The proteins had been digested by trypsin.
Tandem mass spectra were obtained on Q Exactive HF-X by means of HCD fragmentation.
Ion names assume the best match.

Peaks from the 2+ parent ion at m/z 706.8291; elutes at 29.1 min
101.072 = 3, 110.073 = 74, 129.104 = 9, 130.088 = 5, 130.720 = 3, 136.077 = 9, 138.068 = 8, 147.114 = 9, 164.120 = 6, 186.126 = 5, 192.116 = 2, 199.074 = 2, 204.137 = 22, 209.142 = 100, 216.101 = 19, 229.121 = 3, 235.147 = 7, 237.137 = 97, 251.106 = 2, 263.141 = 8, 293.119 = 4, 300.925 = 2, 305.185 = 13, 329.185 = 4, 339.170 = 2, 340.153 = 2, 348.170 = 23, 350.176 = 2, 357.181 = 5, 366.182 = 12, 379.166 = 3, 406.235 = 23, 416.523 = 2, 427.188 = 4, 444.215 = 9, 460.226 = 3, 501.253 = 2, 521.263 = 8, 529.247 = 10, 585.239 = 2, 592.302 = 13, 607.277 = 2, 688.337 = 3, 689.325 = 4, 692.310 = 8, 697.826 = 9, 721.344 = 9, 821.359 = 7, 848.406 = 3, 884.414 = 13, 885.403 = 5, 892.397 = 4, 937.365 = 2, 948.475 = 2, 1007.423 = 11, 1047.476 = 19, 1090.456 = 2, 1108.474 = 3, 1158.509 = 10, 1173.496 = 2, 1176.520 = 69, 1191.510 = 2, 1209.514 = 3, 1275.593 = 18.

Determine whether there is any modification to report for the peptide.
No reportable modification.

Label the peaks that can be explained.
mz,ion
147.114,y1
204.137,y2
305.185,y3
406.235,y4
521.263,y5
592.302,y6
721.344,y7
884.414,y8
1047.476,y9
1176.520,y10
1275.593,y11
237.137,b2
366.182,b3
529.247,b4
692.310,b5
821.359,b6
892.397,b7
1007.423,b8
1108.474,b9
1209.514,b10
129.104,y1-H2O
130.088,y1-NH3
186.126,y2-H2O
1158.509,y10-H2O
348.170,b3-H2O
1090.456,b9-H2O
1191.510,b10-H2O
209.142,a2
501.253,a4
697.826,precursor-H2O++
229.121,VE internal
293.119,EY internal
110.073,H immonium
136.077,Y immonium

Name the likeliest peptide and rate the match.
1. HVEYYEADTTGK, high, 99%